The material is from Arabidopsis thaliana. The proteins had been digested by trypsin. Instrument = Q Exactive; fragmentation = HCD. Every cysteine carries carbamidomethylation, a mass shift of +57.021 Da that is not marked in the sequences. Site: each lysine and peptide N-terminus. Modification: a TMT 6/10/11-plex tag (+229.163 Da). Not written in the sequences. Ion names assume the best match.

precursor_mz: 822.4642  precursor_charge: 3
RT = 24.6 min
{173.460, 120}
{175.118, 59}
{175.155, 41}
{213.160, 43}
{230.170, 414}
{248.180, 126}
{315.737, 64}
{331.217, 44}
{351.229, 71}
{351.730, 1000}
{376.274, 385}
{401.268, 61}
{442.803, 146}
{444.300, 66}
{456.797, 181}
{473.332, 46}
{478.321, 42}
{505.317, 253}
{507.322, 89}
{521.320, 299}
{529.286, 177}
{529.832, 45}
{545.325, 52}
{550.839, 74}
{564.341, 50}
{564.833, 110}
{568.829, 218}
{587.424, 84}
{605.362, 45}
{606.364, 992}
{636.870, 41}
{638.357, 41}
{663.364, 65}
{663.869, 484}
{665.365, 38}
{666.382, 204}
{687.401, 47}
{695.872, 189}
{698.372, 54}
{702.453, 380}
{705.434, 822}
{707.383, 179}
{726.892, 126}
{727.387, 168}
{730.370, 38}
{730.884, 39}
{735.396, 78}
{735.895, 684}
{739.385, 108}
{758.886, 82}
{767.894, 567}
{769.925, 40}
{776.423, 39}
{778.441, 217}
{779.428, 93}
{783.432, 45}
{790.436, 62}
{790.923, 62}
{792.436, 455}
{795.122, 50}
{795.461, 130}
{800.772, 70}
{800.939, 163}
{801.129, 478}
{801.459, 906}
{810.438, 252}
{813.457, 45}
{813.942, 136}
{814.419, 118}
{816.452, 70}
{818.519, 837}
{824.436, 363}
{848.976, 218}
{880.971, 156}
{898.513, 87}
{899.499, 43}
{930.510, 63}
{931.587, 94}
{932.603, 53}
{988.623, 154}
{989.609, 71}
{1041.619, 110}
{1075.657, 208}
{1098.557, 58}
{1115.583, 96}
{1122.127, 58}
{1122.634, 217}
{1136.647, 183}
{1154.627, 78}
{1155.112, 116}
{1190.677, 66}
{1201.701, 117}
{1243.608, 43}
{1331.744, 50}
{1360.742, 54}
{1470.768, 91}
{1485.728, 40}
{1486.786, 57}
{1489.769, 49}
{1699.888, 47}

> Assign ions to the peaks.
{"y1+": 376.274, "y2+": 505.317, "y3+": 606.364, "y4+": 705.434, "y5+": 818.519, "y6+": 931.587, "y7+": 988.623, "y8+": 1075.657, "y9+": 1190.677, "b1+": 587.424, "b2+": 702.453, "b2++": 351.730, "b4++": 456.797, "b5+": 1041.619, "b5++": 521.320, "b6++": 564.833, "b7++": 638.357, "b8++": 695.872, "b9++": 739.385, "b10++": 767.894, "b11++": 824.436, "b12++": 880.971, "b13++": 930.510, "y11-CH4SO+": 1360.742, "b9-H2O++": 730.370, "b10-H2O++": 758.886, "p-CH4SO+++": 801.129, "p-H2O+++": 816.452, "int(LV)": 213.160, "tag ion": 230.170, "p-CH4SO+++ iso1": 801.459}

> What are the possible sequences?
KDPLESM(ox)DSGILVTEK
ID confidence: 99%